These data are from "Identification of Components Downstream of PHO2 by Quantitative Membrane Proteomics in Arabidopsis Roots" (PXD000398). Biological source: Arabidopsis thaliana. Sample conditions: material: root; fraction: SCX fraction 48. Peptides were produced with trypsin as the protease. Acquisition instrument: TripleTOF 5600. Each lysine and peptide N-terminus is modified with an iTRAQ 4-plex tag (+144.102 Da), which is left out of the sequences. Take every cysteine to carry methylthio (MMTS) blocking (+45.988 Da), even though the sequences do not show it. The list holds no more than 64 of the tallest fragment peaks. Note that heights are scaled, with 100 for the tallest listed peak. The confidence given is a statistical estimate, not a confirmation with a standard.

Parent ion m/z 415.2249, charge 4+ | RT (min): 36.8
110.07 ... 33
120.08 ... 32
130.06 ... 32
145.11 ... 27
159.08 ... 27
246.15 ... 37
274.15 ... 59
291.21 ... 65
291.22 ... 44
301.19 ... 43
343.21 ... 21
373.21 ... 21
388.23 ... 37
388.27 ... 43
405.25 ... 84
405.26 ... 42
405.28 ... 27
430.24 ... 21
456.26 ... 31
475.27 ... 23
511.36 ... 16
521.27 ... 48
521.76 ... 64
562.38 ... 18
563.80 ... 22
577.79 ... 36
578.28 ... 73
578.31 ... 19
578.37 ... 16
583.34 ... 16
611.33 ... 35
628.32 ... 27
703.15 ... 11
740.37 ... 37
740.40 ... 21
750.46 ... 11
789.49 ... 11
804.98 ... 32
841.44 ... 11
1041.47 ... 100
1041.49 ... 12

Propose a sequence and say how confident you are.
EVTHEWDLVNK
ID confidence: very strong, 99%

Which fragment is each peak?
{"246.15": "a1", "274.15": "b1", "373.21": "b2", "388.23": "y2-NH3", "405.26": "y2", "456.26": "b3-H2O", "577.79": "b8²⁺", "611.33": "b4", "740.37": "b5", "1041.47": "b7"}

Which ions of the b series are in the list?
b1, b2, b4, b5, b7 and b8.

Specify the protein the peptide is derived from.
Heat shock protein 90-4 (HSP90-4, O03986), residues 253 to 263 (other genes whose proteins hold it: 1).

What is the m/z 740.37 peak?
m/z 740.37 = b5; the first 5 residues (EVTHE), charge 1+.